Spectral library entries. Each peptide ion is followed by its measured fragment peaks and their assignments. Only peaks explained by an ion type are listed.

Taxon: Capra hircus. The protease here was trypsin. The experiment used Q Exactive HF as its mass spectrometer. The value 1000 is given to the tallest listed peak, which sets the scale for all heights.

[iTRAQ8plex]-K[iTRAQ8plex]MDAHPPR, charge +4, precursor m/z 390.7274
104.053: 51 = imm. M; 110.071: 1000 = imm. H; 112.087: 55 = imm. R-NH3; 158.093: 104 = y1-NH3
175.119: 533 = y1; 181.108: 55 = int. AH-CO; 185.117: 85 = y3 2+; 209.103: 93 = int. AH
253.644: 35 = y4 2+; 255.146: 110 = y2-NH3; 272.172: 157 = y2; 351.215: 76 = y3-H2O
352.199: 74 = y3-NH3; 369.217: 340 = y3; 434.779: 59 = b2 2+; 492.292: 530 = b3 2+
Certainty: almost certain, 99%

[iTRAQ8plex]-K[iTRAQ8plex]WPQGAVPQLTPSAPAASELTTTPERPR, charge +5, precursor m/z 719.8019
175.119: 161 = y1; 238.118: 201 = int. PSA-H2O; 240.134: 88 = int. APA; 256.130: 108 = int. PSA
272.172: 144 = y2; 339.204: 113 = int. PQL; 369.256: 121 = b1 2+; 462.294: 302 = b2 2+
502.307: 215 = b3-NH3 2+; 574.856: 169 = b4 2+; 603.362: 314 = b5 2+; 638.880: 1000 = b6 2+
688.414: 957 = b7 2+; 737.504: 152 = b1; 763.400: 530 = y14 2+; 798.922: 107 = y15 2+
800.974: 148 = b9 2+; 842.444: 195 = y16 2+; 881.961: 89 = y17-H2O 2+; 890.962: 795 = y17 2+
923.575: 103 = b2; 941.485: 89 = y18 2+
Certainty: almost certain, 99%

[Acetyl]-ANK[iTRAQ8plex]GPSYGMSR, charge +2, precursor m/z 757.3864
104.053: 84 = imm. M; 112.087: 114 = imm. R-NH3; 136.076: 135 = imm. Y; 158.093: 129 = y1-NH3
175.119: 377 = y1; 228.097: 175 = b2; 245.125: 216 = y2-NH3; 262.152: 126 = y2
393.191: 95 = y3; 399.184: 66 = y7 2+; 405.178: 98 = int. GPSY; 433.188: 61 = y4-NH3
450.212: 303 = y4; 596.254: 68 = y5-NH3; 613.278: 187 = y5; 660.392: 143 = b3
700.310: 110 = y6; 717.417: 152 = b4; 780.337: 75 = y7-NH3; 797.362: 551 = y7
836.377: 99 = y8-H2O; 837.359: 126 = y8-NH3; 854.384: 1000 = y8
Certainty: almost certain, 99%

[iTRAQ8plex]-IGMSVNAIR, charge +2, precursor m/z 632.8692
104.053: 83 = imm. M; 112.087: 47 = imm. R-NH3; 158.093: 108 = y1-NH3; 175.119: 499 = y1
186.087: 49 = int. NA; 258.092: 35 = int. GMS-H2O; 271.177: 93 = y2-NH3; 276.102: 33 = int. GMS
288.204: 53 = y2; 299.172: 43 = int. NAI; 301.151: 41 = int. SVN; 359.242: 67 = y3
372.189: 38 = int. SVNA; 390.297: 83 = a1; 418.293: 235 = b1; 456.256: 105 = y4-NH3
473.283: 112 = y4; 475.314: 98 = b2; 572.353: 81 = y5; 606.354: 71 = b3
659.384: 177 = y6; 675.374: 75 = b4-H2O; 693.387: 101 = b4; 790.422: 88 = y7
792.456: 52 = b5; 830.425: 36 = y8-NH3; 847.445: 733 = y8; 906.499: 113 = b6
960.530: 1000 = b7-NH3; 977.537: 60 = b7
Certainty: almost certain, 99%